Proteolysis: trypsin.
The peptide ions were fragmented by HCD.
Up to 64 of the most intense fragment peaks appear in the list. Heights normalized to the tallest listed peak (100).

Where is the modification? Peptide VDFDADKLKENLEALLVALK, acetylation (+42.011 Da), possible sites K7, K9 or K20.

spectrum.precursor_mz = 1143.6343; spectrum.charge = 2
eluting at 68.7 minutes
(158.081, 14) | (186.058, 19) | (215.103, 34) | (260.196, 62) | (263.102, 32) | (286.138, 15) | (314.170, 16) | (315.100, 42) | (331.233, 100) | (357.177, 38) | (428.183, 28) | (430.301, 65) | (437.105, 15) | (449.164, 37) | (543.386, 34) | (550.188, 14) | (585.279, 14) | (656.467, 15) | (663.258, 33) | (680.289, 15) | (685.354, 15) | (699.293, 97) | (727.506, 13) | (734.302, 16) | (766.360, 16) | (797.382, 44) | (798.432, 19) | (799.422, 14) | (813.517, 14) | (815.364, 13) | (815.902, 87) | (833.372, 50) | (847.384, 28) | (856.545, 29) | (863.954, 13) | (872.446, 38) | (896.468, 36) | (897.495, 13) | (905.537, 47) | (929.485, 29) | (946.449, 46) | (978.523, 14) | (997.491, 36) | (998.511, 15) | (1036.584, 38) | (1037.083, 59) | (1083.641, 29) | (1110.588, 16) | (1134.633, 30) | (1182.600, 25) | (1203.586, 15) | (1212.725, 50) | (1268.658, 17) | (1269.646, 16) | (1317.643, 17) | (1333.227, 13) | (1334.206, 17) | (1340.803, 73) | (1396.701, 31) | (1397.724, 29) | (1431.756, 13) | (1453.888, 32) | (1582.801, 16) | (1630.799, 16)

The position is K7, as in VDFDADK[+42.0106]LKENLEALLVALK. Localization to K7 is in line with b7 at 833.372, b8 at 946.449 and y12 at 1340.803; localization to K9 is not. K7, not K20, is consistent with y3 at 331.233, b14^2 at 815.902 and y12 at 1340.803.

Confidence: 90%
Interpreted peaks:
| m/z | ion |
|---|---|
| 260.196 | y2 |
| 331.233 | y3 |
| 430.301 | y4 |
| 543.386 | y5 |
| 656.467 | y6 |
| 727.506 | y7 |
| 856.545 | y8 |
| 1212.725 | y11 |
| 1340.803 | y12 |
| 1453.888 | y13 |
| 905.537 | y16^2 |
| 1036.584 | y18^2 |
| 215.103 | b2 |
| 663.258 | b6 |
| 833.372 | b7 |
| 946.449 | b8 |
| 1203.586 | b10 |
| 1317.643 | b11 |
| 1630.799 | b14 |
| 815.902 | b14^2 |
| 872.446 | b15^2 |
| 978.523 | b17^2 |
| 815.364 | b7-18 |
| 1134.633 | parent-18^2 |
| 263.102 | internal-DF |
| 286.138 | internal-DK[+42.0106] |
| 314.170 | internal-LEA |
| 357.177 | internal-ADK[+42.0106] |
| 449.164 | internal-DFDA |
| 1037.083 | y18^2 iso1 |